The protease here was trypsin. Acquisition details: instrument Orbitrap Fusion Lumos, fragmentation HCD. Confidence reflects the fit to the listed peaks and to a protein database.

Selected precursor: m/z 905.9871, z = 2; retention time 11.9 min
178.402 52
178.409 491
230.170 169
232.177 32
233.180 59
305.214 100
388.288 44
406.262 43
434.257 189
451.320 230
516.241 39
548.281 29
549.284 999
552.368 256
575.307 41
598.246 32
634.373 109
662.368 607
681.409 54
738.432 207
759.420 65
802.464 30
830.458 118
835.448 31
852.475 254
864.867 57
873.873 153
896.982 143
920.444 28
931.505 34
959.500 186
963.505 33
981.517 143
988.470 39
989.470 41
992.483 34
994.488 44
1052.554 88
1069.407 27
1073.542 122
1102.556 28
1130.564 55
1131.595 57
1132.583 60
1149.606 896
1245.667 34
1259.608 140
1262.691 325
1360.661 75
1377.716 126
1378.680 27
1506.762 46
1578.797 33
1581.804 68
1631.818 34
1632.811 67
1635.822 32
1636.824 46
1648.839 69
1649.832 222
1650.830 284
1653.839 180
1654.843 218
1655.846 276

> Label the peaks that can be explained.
[(451.320, "y1 +K[TMTpro]"), (552.368, "y2 +T"), (681.409, "y3 +E"), (738.432, "y4 +G"), (852.475, "y5 +N"), (981.517, "y6 +E"), (1052.554, "y7 +A"), (1149.606, "y8 +P"), (575.307, "y8^2+"), (1262.691, "y9 +L"), (1377.716, "y10 +D"), (434.257, "b1 +[TMTpro]-E"), (549.284, "b2 +D"), (662.368, "b3 +L"), (759.420, "b4 +P"), (830.458, "b5 +A"), (959.500, "b6 +E"), (1073.542, "b7 +N"), (1130.564, "b8 +G"), (1259.608, "b9 +E"), (1360.661, "b10 +T"), (835.448, "y5-17"), (963.505, "y6-18"), (1131.595, "y8-18"), (1132.583, "y8-17"), (1245.667, "y9-17"), (406.262, "a1"), (634.373, "a3"), (802.464, "a5"), (931.505, "a6"), (896.982, "precursor-18^2+"), (598.246, "int(PAENGE)"), (305.214, "tag ion")]

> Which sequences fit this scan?
[TMTpro]-EDLPAENGETK[TMTpro] 0.99

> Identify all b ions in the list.
b1, b2, b3, b4, b5, b6, b7, b8, b9 and b10.

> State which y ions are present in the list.
y1, y2, y3, y4, y5, y6, y7, y8, y9 and y10.